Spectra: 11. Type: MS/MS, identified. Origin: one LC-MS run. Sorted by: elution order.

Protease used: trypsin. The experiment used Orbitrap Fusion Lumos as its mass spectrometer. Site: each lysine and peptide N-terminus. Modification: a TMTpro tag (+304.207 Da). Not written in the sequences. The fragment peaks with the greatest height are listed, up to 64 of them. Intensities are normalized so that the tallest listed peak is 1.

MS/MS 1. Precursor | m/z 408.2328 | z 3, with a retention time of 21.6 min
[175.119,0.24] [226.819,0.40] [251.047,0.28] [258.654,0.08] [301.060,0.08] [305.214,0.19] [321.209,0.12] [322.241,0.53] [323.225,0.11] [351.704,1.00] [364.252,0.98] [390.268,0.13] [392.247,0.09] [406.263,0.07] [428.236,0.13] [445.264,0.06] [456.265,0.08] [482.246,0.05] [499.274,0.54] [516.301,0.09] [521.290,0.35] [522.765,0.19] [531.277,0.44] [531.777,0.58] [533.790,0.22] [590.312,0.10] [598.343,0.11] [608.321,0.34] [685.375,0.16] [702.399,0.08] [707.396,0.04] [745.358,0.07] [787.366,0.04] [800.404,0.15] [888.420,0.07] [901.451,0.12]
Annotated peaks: 175.119 [y1 +R] | 445.264 [y3 +NR] | 516.301 [y4 +A] | 258.654 [y4^2] | 702.399 [y6 +SV] | 351.704 [y6^2] | 406.263 [b1 +T] | 521.290 [b2 +D] | 608.321 [b3 +S] | 707.396 [b4 +V] | 428.236 [y3-NH3] | 499.274 [y4-NH3] | 598.343 [y5-NH3] | 685.375 [y6-NH3] | 800.404 [y7-NH3] | 590.312 [b3-H2O] | 305.214 [whole tag]
Potential peptides:
1) TDSVANRR (0.99)
Calculated monoisotopic mass: 1221.6750 Da | Intensity explained: 45% | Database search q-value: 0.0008 | Neutral mass: 1221.677 Da

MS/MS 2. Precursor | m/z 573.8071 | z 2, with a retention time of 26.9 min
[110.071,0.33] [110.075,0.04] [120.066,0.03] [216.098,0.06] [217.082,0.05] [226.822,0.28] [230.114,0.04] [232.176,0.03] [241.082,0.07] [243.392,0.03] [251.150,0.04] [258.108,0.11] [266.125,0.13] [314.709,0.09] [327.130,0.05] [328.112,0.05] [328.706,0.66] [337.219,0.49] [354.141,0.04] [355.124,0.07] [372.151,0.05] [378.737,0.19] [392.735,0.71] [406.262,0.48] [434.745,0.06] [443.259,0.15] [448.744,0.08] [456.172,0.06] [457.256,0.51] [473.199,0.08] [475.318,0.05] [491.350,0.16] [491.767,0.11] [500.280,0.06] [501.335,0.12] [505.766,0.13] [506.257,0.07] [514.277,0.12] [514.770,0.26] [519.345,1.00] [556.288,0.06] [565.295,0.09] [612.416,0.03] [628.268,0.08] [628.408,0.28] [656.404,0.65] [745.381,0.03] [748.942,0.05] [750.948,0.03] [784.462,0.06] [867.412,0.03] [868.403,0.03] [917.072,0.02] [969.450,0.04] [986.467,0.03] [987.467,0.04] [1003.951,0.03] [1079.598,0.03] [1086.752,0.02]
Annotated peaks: 120.066 [y1 +T] | 628.268 [y5] | 406.262 [b1 +T] | 519.345 [b2 +I] | 656.404 [b3 +H] | 784.462 [b4 +Q] | 392.735 [b4^2] | 457.256 [b5^2 +E] | 514.277 [b6^2 +N] | 216.098 [y2-H2O] | 217.082 [y2-NH3] | 473.199 [y4-H2O] | 501.335 [b2-H2O] | 448.744 [b5-NH3^2] | 505.766 [b6-NH3^2] | 491.350 [a2] | 628.408 [a3] | 565.295 [p-NH3^2] | 230.114 [int QE-CO] | 251.150 [int IH] | 258.108 [int QE] | 266.125 [int HQ] | 354.141 [int QEN-H2O] | 372.151 [int QEN] | 110.071 [immonium H]
Potential peptides:
1) TIHQENT (0.95)
Calculated monoisotopic mass: 1145.6001 Da | Intensity explained: 62% | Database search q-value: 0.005 | Neutral mass: 1145.600 Da

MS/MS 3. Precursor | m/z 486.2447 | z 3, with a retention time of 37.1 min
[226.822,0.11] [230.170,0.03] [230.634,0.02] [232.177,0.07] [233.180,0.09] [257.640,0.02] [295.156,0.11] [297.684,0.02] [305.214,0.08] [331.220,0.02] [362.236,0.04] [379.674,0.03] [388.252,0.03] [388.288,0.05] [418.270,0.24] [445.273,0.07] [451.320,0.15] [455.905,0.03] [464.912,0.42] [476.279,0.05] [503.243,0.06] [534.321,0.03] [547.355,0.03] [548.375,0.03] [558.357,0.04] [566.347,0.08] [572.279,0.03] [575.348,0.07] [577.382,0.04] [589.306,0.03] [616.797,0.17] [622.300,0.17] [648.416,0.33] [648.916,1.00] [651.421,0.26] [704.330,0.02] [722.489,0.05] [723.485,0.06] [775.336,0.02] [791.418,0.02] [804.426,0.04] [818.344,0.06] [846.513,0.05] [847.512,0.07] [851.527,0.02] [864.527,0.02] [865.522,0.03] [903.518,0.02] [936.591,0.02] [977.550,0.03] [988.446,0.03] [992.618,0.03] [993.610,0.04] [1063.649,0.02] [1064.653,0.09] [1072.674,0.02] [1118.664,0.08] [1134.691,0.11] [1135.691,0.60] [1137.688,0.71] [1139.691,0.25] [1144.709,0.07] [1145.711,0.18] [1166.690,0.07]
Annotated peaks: 331.220 [y2 +RR] | 230.634 [y3^2 +E] | 589.306 [y4 +E] | 295.156 [y4^2] | 704.330 [y5 +D] | 503.243 [y8^2 +GIM] | 572.279 [y4-NH3] | 818.344 [y6-NH3] | 988.446 [y8-NH3] | 445.273 [b2-CH4SO] | 558.357 [b3-CH4SO] | 804.426 [b5-CH4SO] | 464.912 [p-CH4SO^3] | 305.214 [whole tag]
Potential peptides:
1) M(ox)GIMDEERR (0.90)
Calculated monoisotopic mass: 1455.7135 Da | Intensity explained: 15% | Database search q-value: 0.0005 | Neutral mass: 1455.712 Da

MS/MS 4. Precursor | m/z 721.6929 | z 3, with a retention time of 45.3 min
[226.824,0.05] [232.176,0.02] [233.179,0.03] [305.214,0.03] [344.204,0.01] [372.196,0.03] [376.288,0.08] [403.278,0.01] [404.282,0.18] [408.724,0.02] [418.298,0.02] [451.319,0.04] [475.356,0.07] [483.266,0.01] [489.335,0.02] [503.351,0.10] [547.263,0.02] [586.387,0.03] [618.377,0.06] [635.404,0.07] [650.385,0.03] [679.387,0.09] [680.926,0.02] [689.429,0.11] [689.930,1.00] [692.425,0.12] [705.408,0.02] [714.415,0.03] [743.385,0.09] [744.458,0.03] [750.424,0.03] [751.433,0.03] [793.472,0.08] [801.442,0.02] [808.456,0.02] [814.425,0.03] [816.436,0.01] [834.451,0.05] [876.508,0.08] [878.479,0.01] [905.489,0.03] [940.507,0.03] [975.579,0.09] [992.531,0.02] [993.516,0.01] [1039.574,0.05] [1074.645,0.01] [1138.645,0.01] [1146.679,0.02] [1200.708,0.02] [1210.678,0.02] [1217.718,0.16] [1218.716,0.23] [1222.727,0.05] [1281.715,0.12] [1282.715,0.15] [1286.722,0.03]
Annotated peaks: 547.263 [y4] | 743.385 [y6 +PV] | 372.196 [y6^2] | 814.425 [y7 +A] | 418.298 [b1 +L] | 489.335 [b2 +A] | 618.377 [b3 +E] | 705.408 [b4 +S] | 834.451 [b5 +E] | 905.489 [b6 +A] | 483.266 [y4-CH4SO] | 679.387 [y6-CH4SO] | 750.424 [y7-CH4SO] | 878.479 [y8-CH4SO] | 993.516 [y9-CH4SO] | 816.436 [b5-H2O] | 305.214 [whole tag]
Potential peptides:
1) LAESEASNDQAPVQM(ox)PR (0.90)
Calculated monoisotopic mass: 2162.0598 Da | Intensity explained: 15% | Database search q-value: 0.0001 | Neutral mass: 2162.057 Da
Further peaks fit a co-eluting peptide: VVM(ox)TGPSK/2 at m/z 721.93, with 451.319 [y1] | 503.351 [b2] | 635.404 [y3] | 650.385 [b3] | 692.425 [y4] | 751.433 [b4] | 793.472 [y5] | 808.456 [b5] | 940.507 [y6] | 1039.574 [y7]

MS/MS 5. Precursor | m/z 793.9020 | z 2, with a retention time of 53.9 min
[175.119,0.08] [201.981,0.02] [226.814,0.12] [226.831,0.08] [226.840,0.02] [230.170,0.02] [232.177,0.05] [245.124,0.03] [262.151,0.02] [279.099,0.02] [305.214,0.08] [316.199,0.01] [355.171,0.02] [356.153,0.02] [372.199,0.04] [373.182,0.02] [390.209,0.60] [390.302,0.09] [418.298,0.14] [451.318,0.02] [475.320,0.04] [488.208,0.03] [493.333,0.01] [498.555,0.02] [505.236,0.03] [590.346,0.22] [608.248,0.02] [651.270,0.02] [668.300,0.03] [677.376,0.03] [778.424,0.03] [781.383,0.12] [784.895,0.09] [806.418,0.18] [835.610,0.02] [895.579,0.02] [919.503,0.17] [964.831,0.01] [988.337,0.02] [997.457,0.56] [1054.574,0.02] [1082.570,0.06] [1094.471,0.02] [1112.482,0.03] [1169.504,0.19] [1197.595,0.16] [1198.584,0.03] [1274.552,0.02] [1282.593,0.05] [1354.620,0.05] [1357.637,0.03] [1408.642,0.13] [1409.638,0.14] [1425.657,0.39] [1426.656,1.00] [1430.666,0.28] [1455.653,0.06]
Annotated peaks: 175.119 [y1 +R] | 262.151 [y2 +S] | 390.209 [y3 +Q] | 505.236 [y4 +D] | 668.300 [y5 +Y] | 781.383 [y6 +L] | 997.457 [y8 +SE] | 1112.482 [y9 +D] | 1169.504 [y10 +G] | 418.298 [b1 +L] | 475.320 [b2 +G] | 590.346 [b3 +D] | 677.376 [b4 +S] | 806.418 [b5 +E] | 919.503 [b6 +L] | 1082.570 [b7 +Y] | 1197.595 [b8 +D] | 245.124 [y2-NH3] | 372.199 [y3-H2O] | 373.182 [y3-NH3] | 488.208 [y4-NH3] | 651.270 [y5-NH3] | 1094.471 [y9-H2O] | 390.302 [a1] | 778.424 [a5] | 1054.574 [a7] | 784.895 [p-H2O^2] | 279.099 [int YD] | 305.214 [whole tag]
Potential peptides:
1) LGDSELYDQSR (0.99)
Calculated monoisotopic mass: 1585.7909 Da | Intensity explained: 54% | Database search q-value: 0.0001 | Neutral mass: 1585.789 Da

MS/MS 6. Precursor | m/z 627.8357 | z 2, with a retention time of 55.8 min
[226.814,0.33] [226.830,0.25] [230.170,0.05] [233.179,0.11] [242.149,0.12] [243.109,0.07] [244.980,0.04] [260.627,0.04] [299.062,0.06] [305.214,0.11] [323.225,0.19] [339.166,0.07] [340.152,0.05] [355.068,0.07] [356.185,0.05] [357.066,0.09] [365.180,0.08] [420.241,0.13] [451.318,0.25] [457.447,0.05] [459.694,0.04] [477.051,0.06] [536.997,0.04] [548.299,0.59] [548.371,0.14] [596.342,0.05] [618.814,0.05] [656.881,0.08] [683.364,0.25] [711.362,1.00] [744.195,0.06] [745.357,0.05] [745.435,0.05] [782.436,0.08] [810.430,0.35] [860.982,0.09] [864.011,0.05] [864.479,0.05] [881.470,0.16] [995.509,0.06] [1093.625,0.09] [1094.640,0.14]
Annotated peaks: 420.241 [b1 +D] | 548.299 [b2 +Q] | 711.362 [b3 +Y] | 810.430 [b4 +V] | 881.470 [b5 +A] | 995.509 [b6 +N] | 242.149 [y2-H2O] | 683.364 [a3] | 782.436 [a4] | 243.109 [int NQ] | 305.214 [whole tag]
Potential peptides:
1) DQYVANQI (0.98)
Calculated monoisotopic mass: 1253.6577 Da | Intensity explained: 51% | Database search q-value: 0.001 | Neutral mass: 1253.657 Da

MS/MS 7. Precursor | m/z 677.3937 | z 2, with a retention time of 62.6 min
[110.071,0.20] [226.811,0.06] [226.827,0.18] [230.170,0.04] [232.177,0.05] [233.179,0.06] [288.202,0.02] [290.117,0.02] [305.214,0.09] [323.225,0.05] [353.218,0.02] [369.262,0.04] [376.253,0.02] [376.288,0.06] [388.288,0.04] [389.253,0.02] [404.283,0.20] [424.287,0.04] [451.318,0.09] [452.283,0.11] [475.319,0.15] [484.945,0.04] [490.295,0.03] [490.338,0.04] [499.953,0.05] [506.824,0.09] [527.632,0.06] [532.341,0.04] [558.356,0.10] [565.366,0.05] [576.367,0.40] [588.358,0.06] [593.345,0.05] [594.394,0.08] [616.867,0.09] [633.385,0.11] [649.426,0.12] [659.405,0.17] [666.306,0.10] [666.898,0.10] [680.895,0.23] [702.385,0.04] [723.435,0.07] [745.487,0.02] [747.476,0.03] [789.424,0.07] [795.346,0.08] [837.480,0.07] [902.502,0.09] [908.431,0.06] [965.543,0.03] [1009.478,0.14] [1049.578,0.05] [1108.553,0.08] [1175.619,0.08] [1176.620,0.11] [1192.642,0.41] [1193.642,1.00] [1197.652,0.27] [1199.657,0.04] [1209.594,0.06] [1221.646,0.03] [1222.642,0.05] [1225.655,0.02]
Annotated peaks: 288.202 [y2 +LR] | 389.253 [y3 +T] | 702.385 [y6 +ANQ] | 789.424 [y7 +S] | 902.502 [y8 +L] | 452.283 [b1 +F] | 565.366 [b2 +L] | 723.435 [b4 +SA] | 837.480 [b5 +N] | 965.543 [b6 +Q] | 424.287 [a1] | 305.214 [whole tag]
Potential peptides:
1) FLSANQTLR (0.90)
Calculated monoisotopic mass: 1352.7737 Da | Intensity explained: 11% | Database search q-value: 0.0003 | Neutral mass: 1352.773 Da
Further peaks fit a co-eluting peptide: KFQYGQHTVTLETGMMAR/4 at m/z 677.36, with 666.306 [y6] | 795.346 [y7] | 908.431 [y8] | 1009.478 [y9] | 1108.553 [y10] | 1209.594 [y11]

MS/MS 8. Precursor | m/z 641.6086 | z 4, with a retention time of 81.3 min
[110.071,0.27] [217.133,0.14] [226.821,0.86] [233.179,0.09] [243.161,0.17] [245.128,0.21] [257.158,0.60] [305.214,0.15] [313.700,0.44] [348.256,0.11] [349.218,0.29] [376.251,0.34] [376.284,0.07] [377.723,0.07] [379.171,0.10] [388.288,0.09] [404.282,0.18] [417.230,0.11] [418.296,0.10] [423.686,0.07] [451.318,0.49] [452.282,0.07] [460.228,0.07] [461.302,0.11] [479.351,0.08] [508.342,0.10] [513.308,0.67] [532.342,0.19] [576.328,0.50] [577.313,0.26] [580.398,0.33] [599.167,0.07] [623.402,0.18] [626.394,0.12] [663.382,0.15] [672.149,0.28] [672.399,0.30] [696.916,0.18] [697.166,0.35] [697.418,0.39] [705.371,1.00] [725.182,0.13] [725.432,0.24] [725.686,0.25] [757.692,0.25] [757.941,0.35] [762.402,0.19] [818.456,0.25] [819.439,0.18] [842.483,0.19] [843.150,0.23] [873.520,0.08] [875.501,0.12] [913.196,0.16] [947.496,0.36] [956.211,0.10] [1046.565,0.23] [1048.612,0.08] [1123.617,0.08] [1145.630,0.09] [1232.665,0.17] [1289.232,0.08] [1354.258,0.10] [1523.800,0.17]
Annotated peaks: 577.313 [y5] | 819.439 [y7 +IE] | 947.496 [y8 +Q] | 1046.565 [y9 +V] | 1145.630 [y10 +V] | 1232.665 [y11 +S] | 1523.800 [y14 +PGH] | 762.402 [y14^2] | 376.251 [b1 +A] | 513.308 [b2 +H] | 257.158 [b2^2] | 626.394 [b3 +L] | 313.700 [b3^2] | 349.218 [b4^2 +A] | 348.256 [a1] | 217.133 [int PF-CO] | 245.128 [int PF] | 379.171 [int PGHS] | 110.071 [immonium H] | 305.214 [whole tag]
Potential peptides:
1) AHLAPFVPGHSVVQIEGMLTR (0.99)
Calculated monoisotopic mass: 2562.4065 Da | Intensity explained: 35% | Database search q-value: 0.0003 | Neutral mass: 2562.405 Da

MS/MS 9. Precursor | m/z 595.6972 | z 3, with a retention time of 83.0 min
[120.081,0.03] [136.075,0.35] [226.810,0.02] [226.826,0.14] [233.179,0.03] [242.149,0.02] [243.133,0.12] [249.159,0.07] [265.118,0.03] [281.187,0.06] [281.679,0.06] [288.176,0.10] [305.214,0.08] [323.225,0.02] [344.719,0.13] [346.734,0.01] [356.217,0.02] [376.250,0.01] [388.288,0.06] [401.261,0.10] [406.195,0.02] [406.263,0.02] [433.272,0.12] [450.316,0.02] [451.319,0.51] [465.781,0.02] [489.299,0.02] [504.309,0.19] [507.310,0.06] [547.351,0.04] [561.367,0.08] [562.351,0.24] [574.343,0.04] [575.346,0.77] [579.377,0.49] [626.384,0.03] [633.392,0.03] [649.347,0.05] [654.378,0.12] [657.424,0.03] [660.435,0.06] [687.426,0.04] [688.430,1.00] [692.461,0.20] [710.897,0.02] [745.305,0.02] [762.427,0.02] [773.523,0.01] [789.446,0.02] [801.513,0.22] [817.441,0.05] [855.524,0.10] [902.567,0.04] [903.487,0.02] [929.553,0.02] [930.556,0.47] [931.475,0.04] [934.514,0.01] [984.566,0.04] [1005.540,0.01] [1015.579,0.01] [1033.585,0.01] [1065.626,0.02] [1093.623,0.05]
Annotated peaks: 451.319 [y1 +K] | 579.377 [y2 +Q] | 692.461 [y3 +L] | 346.734 [y3^2] | 855.524 [y4 +Y] | 984.566 [y5 +E] | 433.272 [b1 +Q] | 504.309 [b2 +A] | 575.346 [b3 +A] | 688.430 [b4 +I] | 801.513 [b5 +L] | 930.556 [b6 +E] | 1093.623 [b7 +Y] | 561.367 [y2-H2O] | 562.351 [y2-NH3] | 281.679 [y2-NH3^2] | 547.351 [a3] | 660.435 [a4] | 773.523 [a5] | 902.567 [a6] | 1065.626 [a7] | 242.149 [int LQ] | 243.133 [int LE] | 356.217 [int ILE] | 406.195 [int LEY] | 136.075 [immonium Y] | 305.214 [whole tag]
Potential peptides:
1) QAAILEYLQK (0.99)
Calculated monoisotopic mass: 1784.0693 Da | Intensity explained: 78% | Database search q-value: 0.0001 | Neutral mass: 1784.070 Da

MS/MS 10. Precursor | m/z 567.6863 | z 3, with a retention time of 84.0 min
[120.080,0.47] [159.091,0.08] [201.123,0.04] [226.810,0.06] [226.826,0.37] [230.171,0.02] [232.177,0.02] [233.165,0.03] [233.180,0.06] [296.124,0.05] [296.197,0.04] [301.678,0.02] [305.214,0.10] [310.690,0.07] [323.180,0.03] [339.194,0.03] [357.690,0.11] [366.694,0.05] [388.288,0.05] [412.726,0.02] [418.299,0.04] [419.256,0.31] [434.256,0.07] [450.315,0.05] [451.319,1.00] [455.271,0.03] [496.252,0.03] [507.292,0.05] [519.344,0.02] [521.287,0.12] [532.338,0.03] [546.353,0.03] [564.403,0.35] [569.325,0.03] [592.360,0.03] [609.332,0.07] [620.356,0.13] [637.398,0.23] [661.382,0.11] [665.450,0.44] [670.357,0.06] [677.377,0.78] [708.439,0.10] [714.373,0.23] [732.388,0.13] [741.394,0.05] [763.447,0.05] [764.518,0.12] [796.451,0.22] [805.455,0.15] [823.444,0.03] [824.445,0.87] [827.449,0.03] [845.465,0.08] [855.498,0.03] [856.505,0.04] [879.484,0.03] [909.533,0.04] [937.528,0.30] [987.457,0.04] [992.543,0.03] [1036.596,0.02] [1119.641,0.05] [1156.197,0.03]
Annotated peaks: 451.319 [y1 +K] | 564.403 [y2 +I] | 665.450 [y3 +T] | 764.518 [y4 +V] | 434.256 [b1 +E] | 521.287 [b2 +S] | 620.356 [b3 +V] | 677.377 [b4 +G] | 824.445 [b5 +F] | 937.528 [b6 +L] | 1036.596 [b7 +V] | 1119.641 [b8-H2O] | 592.360 [a3] | 796.451 [a5] | 909.533 [a6] | 201.123 [int VT] | 120.080 [immonium F] | 305.214 [whole tag]
Potential peptides:
1) ESVGFLVTIK (0.99)
Calculated monoisotopic mass: 1700.0370 Da | Intensity explained: 62% | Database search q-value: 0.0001 | Neutral mass: 1700.037 Da

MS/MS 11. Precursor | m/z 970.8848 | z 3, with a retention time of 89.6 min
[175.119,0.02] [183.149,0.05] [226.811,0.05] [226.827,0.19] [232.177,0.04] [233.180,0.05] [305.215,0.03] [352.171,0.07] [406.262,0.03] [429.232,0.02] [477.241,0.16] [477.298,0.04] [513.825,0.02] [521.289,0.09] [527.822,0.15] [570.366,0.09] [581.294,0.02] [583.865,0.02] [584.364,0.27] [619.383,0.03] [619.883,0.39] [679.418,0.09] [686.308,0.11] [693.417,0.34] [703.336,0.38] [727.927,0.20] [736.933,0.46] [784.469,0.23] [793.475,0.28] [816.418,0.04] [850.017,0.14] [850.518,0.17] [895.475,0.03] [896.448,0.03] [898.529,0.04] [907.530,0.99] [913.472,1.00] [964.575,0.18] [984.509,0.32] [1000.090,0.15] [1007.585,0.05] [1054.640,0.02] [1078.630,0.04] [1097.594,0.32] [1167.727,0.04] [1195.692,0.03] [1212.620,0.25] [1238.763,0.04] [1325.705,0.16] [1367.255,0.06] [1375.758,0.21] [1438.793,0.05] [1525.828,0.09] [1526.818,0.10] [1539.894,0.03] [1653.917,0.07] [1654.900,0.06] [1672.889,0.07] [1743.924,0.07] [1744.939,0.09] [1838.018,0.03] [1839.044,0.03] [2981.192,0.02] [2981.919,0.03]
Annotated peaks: 175.119 [y1 +R] | 477.241 [y5] | 703.336 [y7 +PE] | 352.171 [y7^2] | 816.418 [y8 +I] | 913.472 [y9 +P] | 984.509 [y10 +A] | 1097.594 [y11 +L] | 1212.620 [y12 +D] | 1325.705 [y13 +L] | 1438.793 [y14 +L] | 1525.828 [y15 +S] | 1672.889 [y16 +F] | 1743.924 [y17 +A] | 1195.692 [y20^2 +KTI] | 406.262 [b1 +T] | 521.289 [b2 +D] | 477.298 [b3^2 +K] | 1054.640 [b4 +T] | 527.822 [b4^2] | 1167.727 [b5 +I] | 584.364 [b5^2] | 1238.763 [b6 +A] | 619.883 [b6^2] | 693.417 [b7^2 +F] | 736.933 [b8^2 +S] | 793.475 [b9^2 +L] | 850.017 [b10^2 +L] | 907.530 [b11^2 +D] | 686.308 [y7-NH3] | 896.448 [y9-NH3] | 727.927 [b8-H2O^2] | 784.469 [b9-H2O^2] | 898.529 [b11-H2O^2] | 429.232 [int SLLD] | 581.294 [int PIPEGS] | 305.215 [whole tag] | 850.518 [b10^2 M+1] | 1744.939 [y17 M+1]
Potential peptides:
1) TDKTIAFSLLDLAPIPEGSSAR (0.99)
Calculated monoisotopic mass: 2909.6359 Da | Intensity explained: 81% | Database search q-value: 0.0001 | Neutral mass: 2909.633 Da